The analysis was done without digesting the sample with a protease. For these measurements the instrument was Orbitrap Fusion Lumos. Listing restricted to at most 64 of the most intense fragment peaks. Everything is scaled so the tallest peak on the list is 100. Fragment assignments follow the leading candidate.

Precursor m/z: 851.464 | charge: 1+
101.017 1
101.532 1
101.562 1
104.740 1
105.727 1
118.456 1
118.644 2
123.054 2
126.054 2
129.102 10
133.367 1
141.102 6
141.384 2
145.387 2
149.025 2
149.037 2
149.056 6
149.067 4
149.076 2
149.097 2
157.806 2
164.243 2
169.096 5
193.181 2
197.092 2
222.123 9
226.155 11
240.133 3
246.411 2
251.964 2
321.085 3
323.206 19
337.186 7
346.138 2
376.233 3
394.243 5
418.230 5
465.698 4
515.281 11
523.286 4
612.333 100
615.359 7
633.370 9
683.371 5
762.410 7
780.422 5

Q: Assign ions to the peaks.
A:
y4+: 418.230
y5+ +P: 515.281
y6+ +P: 612.333
y7+ +A: 683.371
y8+ +P: 780.422
b2+ +AP: 169.096
b3+ +A: 240.133
b4+ +P: 337.186
b7+ +PKA: 633.370
b8+ +E: 762.410
b7-H2O+: 615.359
a2+: 141.102
int. PK: 226.155
int. PPK: 323.206
int. APPK: 394.243
int. PPKAE: 523.286

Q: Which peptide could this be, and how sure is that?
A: APAPPKAEA
Est. probability: 0.99
Other possibilities: -

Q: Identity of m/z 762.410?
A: You are looking at b8+ at m/z 762.410, which corresponds to the first 8 residues (APAPPKAE), charge 1+.

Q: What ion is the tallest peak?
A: m/z 612.333 is due to y6+, that is, the last 6 residues (PPKAEA), charge 1+.

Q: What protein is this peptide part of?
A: Large ribosomal subunit protein uL23 (RPL23A, P62750), residues 9 to 17.

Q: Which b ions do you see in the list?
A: b2, b3, b4, b7 and b8.